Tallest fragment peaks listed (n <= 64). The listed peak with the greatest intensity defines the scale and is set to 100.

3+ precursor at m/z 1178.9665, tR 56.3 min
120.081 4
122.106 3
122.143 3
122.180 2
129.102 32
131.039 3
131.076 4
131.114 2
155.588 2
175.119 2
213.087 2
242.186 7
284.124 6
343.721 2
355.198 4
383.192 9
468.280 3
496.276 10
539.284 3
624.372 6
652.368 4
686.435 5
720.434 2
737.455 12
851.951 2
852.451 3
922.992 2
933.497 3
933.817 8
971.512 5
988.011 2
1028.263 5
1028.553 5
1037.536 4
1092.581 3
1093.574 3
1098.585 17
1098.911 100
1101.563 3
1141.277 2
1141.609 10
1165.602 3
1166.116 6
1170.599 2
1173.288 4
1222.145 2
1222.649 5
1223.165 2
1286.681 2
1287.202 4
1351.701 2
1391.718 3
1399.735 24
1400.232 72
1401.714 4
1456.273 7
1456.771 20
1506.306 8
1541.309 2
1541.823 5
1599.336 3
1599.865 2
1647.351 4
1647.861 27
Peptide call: LKPDAVLPEELKEVEAAPEAMAAALFDLLRER
Posterior probability: 90%
Molecular formula: C158H260N40O49S | Error: -0.8 ppm | Intensity explained: 39% | Bonds covered: 13 of 31 | Protein match: RNA helicase (Amuc_0452, B2UNH8) | Protein's organism: Akkermansia muciniphila | Observed mass: 3533.878 Da | Order not shown by the fragments: P3-D4, A5-V6, P8-E9, E13-E15, P18-D27, L28-E31
Annotation:
175.119: y1
686.435: y5
343.721: y5++
851.951: y15++
922.992: y17++
1101.563: y20++
1165.602: y21++
1222.145: y22++
1286.681: y23++
1399.735: y25++
1456.273: y26++
1541.309: y28++
1647.351: y30++
1141.277: y31+++
242.186: b2
624.372: b6
737.455: b7
1092.581: b10
720.434: b7-NH3
1173.288: prec-NH3+++
120.081: F immonium
852.451: y15++ M+1
1222.649: y22++ M+1
1400.232: y25++ M+1
1456.771: y26++ M+1
1541.823: y28++ M+1

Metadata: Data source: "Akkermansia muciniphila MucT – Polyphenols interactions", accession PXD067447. Material from Akkermansia muciniphila ATCC BAA-835 was analysed. Recorded for this sample: strain: MucT (ATCC BAA-835); material: cells; medium: basal medium; treatment: vehicle control; time: 12 h. Digestion was done with trypsin. Instrument = Orbitrap Exploris 480; fragmentation = HCD.